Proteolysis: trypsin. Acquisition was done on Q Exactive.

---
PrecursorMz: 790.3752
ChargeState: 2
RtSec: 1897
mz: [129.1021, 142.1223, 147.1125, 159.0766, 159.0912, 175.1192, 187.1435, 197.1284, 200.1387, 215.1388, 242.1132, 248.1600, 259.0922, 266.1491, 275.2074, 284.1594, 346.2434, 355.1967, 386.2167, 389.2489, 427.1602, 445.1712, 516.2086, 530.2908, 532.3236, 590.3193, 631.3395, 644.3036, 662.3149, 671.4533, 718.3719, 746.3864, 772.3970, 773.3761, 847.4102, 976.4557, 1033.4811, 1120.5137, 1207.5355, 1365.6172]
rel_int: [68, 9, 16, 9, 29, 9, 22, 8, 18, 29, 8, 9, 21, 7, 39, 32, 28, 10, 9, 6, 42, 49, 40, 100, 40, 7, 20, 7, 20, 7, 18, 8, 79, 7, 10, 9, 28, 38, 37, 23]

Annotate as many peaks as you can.
147.11 = y1 +K | 248.16 = y2 +T | 530.29 = y5 +PGQ | 631.34 = y6 +T | 718.37 = y7 +S | 847.41 = y8 +E | 976.46 = y9 +E | 1033.48 = y10 +G | 1120.51 = y11 +S | 1207.54 = y12 +S | 1365.62 = y14 +SA | 215.14 = b2 +IT | 129.10 = y1-H2O | 197.13 = b2-H2O | 284.16 = b3-H2O | 355.20 = b4-H2O | 187.14 = a2 | 159.08 = int. SA | 259.09 = int. EE

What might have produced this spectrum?
ITSASSGEESTPGQTK
ID confidence: 0.99

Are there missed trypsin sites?
Count: 0.